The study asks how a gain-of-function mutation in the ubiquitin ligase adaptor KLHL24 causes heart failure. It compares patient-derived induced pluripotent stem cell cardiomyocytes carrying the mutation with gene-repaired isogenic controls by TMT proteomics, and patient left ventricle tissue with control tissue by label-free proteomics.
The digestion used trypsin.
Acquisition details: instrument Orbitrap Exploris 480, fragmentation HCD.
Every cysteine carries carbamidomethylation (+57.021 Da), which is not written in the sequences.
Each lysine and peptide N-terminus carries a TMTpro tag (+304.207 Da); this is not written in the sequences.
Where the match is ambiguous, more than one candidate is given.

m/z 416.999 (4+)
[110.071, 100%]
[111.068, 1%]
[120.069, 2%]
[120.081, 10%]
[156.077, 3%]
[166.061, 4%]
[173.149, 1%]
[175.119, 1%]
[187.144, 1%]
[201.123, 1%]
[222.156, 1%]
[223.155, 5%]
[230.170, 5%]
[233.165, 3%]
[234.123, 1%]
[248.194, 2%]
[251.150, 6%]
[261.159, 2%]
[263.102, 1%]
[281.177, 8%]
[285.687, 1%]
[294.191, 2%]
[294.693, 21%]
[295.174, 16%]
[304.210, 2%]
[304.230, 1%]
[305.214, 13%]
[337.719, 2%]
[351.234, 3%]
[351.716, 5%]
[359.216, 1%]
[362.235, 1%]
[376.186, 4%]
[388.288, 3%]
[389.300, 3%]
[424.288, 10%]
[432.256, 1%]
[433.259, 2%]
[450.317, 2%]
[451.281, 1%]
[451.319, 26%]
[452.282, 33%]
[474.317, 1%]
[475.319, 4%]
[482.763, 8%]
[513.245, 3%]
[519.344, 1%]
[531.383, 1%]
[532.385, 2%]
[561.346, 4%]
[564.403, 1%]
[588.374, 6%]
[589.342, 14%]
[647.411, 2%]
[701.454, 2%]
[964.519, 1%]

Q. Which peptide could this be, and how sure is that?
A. FHLFDIHK
Assignment confidence: 99%

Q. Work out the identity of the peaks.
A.
imm. H 110.071
imm. F 120.081
int. HL-CO 223.155
int. LF-CO 233.165
int. HL 251.150
int. LF 261.159
int. FD 263.102
y2++ 294.693
b2++ 295.174
intact tag 305.214
y3++ 351.234
b3++ 351.716
int. LFD 376.186
a1+ 424.288
y1+ 451.319
b1+ 452.282
b5++ 482.763
int. HLFD 513.245
a2+ 561.346
y2+ 588.374
b2+ 589.342
b5+ 964.519

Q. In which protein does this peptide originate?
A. Protein O-mannose kinase (POMK, Q9H5K3), residues 304 to 311.

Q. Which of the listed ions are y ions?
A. y1, y2 and y3.